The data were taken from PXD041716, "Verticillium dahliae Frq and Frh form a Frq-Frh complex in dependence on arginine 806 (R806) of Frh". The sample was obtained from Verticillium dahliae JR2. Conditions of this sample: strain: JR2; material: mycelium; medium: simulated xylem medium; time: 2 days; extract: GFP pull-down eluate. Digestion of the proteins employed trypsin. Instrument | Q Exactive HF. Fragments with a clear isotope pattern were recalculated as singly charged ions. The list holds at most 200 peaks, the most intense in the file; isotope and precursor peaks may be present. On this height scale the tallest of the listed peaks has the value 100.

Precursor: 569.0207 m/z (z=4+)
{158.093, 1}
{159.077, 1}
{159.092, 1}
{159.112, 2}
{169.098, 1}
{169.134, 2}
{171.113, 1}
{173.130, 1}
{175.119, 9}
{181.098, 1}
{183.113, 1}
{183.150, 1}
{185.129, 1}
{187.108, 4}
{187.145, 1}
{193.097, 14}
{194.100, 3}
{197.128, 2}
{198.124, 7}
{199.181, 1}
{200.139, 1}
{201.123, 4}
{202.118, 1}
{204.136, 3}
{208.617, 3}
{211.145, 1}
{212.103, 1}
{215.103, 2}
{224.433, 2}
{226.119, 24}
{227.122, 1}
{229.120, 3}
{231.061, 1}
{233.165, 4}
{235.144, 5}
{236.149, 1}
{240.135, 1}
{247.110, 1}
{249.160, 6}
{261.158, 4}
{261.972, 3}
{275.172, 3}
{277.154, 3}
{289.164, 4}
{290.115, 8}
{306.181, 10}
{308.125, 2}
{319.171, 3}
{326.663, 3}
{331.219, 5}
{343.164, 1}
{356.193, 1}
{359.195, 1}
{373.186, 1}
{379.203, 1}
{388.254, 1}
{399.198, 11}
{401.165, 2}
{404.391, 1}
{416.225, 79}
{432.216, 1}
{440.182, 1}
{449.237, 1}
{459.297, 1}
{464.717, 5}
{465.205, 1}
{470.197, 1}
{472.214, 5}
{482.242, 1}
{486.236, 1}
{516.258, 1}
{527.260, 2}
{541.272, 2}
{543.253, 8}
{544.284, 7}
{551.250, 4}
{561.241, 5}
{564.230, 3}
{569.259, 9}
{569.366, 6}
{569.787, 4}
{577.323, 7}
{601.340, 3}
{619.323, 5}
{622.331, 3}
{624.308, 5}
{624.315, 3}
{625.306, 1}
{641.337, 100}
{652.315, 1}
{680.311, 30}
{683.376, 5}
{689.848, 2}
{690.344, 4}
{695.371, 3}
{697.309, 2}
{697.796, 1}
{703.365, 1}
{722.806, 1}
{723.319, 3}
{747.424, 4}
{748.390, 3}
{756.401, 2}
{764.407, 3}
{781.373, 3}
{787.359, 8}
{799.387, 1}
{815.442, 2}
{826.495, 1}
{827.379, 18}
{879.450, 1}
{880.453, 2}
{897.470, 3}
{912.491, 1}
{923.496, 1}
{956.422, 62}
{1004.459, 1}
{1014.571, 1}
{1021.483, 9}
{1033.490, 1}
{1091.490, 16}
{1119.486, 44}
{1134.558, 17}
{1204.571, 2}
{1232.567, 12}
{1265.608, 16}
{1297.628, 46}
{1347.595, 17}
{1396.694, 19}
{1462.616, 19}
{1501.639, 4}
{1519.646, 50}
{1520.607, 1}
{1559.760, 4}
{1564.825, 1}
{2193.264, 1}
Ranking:
1. RDAEAHFEYLDDGLPQPGSR - almost certain
PTMs: none | Precursor mass error: +1.2 ppm | Matched intensity: 62% | Backbone bonds with an ion: 15 of 19 | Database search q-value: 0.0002 | Order taken from the database: R1-E4, G18-S19
Explained peaks:
- 158.093: y1-NH3
- 171.113: int. GL
- 175.119: y1
- 183.150: int. LP-CO
- 198.124: int. PQ-CO
- 201.123: int. LD-CO
- 208.617: y4²⁺
- 211.145: int. LP
- 226.119: int. PQ
- 227.122: int. PQ 13C
- 229.120: int. LD
- 231.061: int. DD
- 249.160: int. YL-CO
- 277.154: int. YL
- 319.171: y3
- 399.198: y4-NH3
- 401.165: int. LDDG
- 416.225: y4
- 440.182: int. FEY
- 470.197: b8-NH3²⁺
- 472.214: b4
- 527.260: y5-NH3
- 543.253: b5
- 544.284: y5
- 624.308: y6-NH3
- 625.306: y6-NH3 13C
- 641.337: y6
- 652.315: a6
- 680.311: b6
- 722.806: b12-H2O²⁺
- 799.387: a7
- 827.379: b7
- 956.422: b8
- 1091.490: a9
- 1119.486: b9
- 1204.571: a10
- 1232.567: b10
- 1347.595: b11
- 1462.616: b12
- 1501.639: b13-H2O
- 1519.646: b13